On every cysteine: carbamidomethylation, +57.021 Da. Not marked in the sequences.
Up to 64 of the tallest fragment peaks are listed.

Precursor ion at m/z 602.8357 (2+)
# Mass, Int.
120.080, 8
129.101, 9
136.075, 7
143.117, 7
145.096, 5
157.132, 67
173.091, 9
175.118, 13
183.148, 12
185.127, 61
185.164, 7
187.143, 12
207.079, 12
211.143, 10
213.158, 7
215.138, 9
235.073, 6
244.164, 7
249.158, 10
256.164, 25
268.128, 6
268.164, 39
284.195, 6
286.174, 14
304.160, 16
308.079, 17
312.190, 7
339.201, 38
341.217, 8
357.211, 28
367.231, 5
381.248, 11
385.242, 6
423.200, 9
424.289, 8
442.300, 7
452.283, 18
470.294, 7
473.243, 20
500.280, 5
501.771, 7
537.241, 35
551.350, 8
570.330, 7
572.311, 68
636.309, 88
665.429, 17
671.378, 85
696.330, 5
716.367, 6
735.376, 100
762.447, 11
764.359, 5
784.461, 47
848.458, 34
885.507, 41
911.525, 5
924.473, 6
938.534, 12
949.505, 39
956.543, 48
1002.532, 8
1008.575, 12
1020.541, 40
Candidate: ALATLVVNTM(+15.99)R
P(correct): 0.99
Modified residues: oxidation on M10
Monoisotopic mass: 1203.6645 Da
Precursor error: -6.4 ppm
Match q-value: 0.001
Precursor neutral mass: 1203.657 Da
Order not shown by the fragments: A1-L2, T9-M10
Assigned peaks: 145.096 [internal AT-CO], 157.132 [a2], 173.091 [internal AT], 175.118 [y1], 185.127 [b2], 185.164 [internal LV-CO], 187.143 [internal TL-CO], 213.158 [internal LV], 215.138 [internal TL], 256.164 [b3], 268.164 [internal LAT-H2O], 286.174 [internal LAT], 339.201 [b4-H2O], 357.211 [b4], 385.242 [internal ATLV], 423.200 [y3], 442.300 [a5], 452.283 [b5-H2O], 470.294 [b5], 473.243 [y4-CH4SO], 501.771 [y9-H2O^2], 537.241 [y4], 551.350 [b6-H2O], 572.311 [y5-CH4SO], 636.309 [y5], 671.378 [y6-CH4SO], 735.376 [y6], 784.461 [y7-CH4SO], 848.458 [y7], 885.507 [y8-CH4SO], 949.505 [y8], 956.543 [y9-CH4SO], 1002.532 [y9-H2O], 1020.541 [y9]

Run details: Protease: trypsin. Spectra were acquired by HCD fragmentation; the instrument was Orbitrap Fusion Lumos.